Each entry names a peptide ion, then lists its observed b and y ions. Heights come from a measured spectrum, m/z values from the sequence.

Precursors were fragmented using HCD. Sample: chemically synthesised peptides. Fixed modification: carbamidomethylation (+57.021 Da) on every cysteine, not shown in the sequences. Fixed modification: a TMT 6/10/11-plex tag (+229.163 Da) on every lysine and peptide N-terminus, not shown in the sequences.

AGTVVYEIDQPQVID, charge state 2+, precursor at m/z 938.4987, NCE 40
(247.129,30) y2
(301.207,100) b1
(358.229,70) b2
(459.276,430) b3
(558.345,799) b4
(571.309,20) y5
(657.413,999) b5
(820.477,350) b6
(949.519,579) b7
(1062.603,70) b8
(1177.630,190) b9
(1305.689,50) b10

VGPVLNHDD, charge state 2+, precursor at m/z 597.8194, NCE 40
(249.072,40) y2
(329.239,410) b1
(386.131,450) y3
(386.260,370) b2
(473.787,110) b7^2
(483.313,60) b3
(500.174,80) y4
(531.301,160) b8^2
(582.381,999) b4
(695.465,579) b5
(809.508,969) b6
(866.400,50) y8

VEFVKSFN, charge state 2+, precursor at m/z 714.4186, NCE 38
(133.061,28) y1
(329.239,860) b1
(458.281,999) b2
(531.342,472) b5^2
(574.858,527) b6^2
(605.350,721) b3
(648.392,389) b7^2
(704.418,555) b4
(724.419,444) y4
(823.488,194) y5
(970.556,250) y6
(1099.599,305) y7

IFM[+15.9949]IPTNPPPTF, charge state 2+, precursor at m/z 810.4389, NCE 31
(166.086,20) y1
(267.134,40) y2
(343.254,90) b1
(364.187,150) y3
(461.239,709) y4
(490.323,80) b2
(558.292,999) y5
(637.358,300) b3
(750.442,809) b4
(847.495,20) b5
(948.543,110) b6
(1062.586,849) b7
(1159.638,40) b8

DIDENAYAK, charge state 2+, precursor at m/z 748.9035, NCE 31
(345.197,509) b1
(376.276,460) y1
(447.313,430) y2
(458.281,260) b2
(573.308,999) b3
(610.376,320) y3
(681.413,220) y4
(702.351,300) b4
(795.456,300) y5
(816.394,250) b5
(887.431,280) b6
(924.499,629) y6
(1039.526,280) y7
(1050.494,280) b7
(1121.531,220) b8
(1152.610,210) y8

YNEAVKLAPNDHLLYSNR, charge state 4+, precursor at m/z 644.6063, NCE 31
(175.119,125) y1
(376.194,62) y3
(451.746,187) y7^2
(539.257,437) y4
(582.345,250) b6^2
(604.333,687) b12^3
(614.807,125) y10^2
(623.690,125) y14^3
(638.887,187) b7^2
(642.028,375) b13^3
(652.341,937) y5
(674.405,749) b8^2
(679.723,187) b14^3
(765.425,624) y6
(779.953,125) b10^2
(806.425,125) b5
(837.467,999) b11^2
(902.484,62) y7
(905.996,125) b12^2
(1228.607,125) y10

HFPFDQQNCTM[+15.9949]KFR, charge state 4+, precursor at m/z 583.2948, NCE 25
(175.119,30) y1
(257.652,151) b2^2
(306.179,242) b3^2
(367.229,394) b1
(379.713,303) b4^2
(437.226,726) b5^2
(443.892,30) y8^3
(464.268,61) y5^2
(486.578,61) y9^3
(501.256,272) b6^2
(514.298,999) b2
(524.920,30) y10^3
(544.283,121) y6^2
(565.285,212) b7^2
(601.305,636) y7^2
(606.294,757) y12^3
(622.307,30) b8^2
(655.317,151) y13^3
(665.334,545) y8^2
(729.363,484) y9^2
(758.419,91) b4
(786.877,848) y10^2
(860.411,272) y11^2
(873.446,151) b5
(908.937,182) y12^2
(1001.504,30) b6

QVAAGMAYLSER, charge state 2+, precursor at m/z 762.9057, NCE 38
(175.119,689) y1
(304.162,50) y2
(358.229,999) b1
(391.194,90) y3
(457.297,380) b2
(504.278,50) y4
(528.334,280) b3
(599.371,190) b4
(656.393,270) b5
(667.341,60) y5
(738.378,60) y6
(787.433,230) b6
(858.471,390) b7
(869.419,30) y7
(926.440,130) y8
(997.477,150) y9
(1021.534,160) b8
(1068.514,260) y10
(1134.618,40) b9
(1167.583,250) y11
(1221.650,20) b10
(1350.693,40) b11

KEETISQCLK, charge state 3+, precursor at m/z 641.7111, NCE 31
(358.739,324) b2^2
(376.276,918) y1
(423.260,594) b3^2
(432.744,81) y5^2
(473.784,864) b4^2
(489.360,648) y2
(530.326,999) b5^2
(573.842,756) b6^2
(637.871,648) b7^2
(649.390,918) y3
(717.887,567) b8^2
(774.429,243) b9^2
(777.449,324) y4
(864.481,972) y5
(946.561,135) b4
(977.565,216) y6
(1059.645,189) b5
(1078.613,189) y7
(1146.677,135) b6
(1274.736,108) b7

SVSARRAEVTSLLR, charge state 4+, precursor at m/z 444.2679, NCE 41
(175.119,999) y1
(288.203,389) y2
(296.186,156) b6^3
(317.202,246) b1
(319.865,26) b7^3
(348.877,13) y9^3
(362.879,402) b8^3
(365.724,39) b5^2
(395.902,26) b9^3
(401.287,298) y3
(416.271,246) b2
(424.590,39) y11^3
(429.584,117) b10^3
(443.775,52) b6^2
(444.761,311) y8^2
(453.600,13) y12^3
(458.595,221) b11^3
(479.293,26) b7^2
(486.623,39) y13^3
(488.319,739) y4
(496.289,91) b12^3
(503.303,91) b3
(522.812,156) y9^2
(533.984,39) b13^3
(543.815,78) b8^2
(574.340,52) b4
(589.367,428) y5
(593.349,26) b9^2
(643.873,39) b10^2
(679.897,26) y12^2
(687.389,78) b11^2
(688.435,130) y6
(730.441,91) b5
(817.478,26) y7
(888.515,39) y8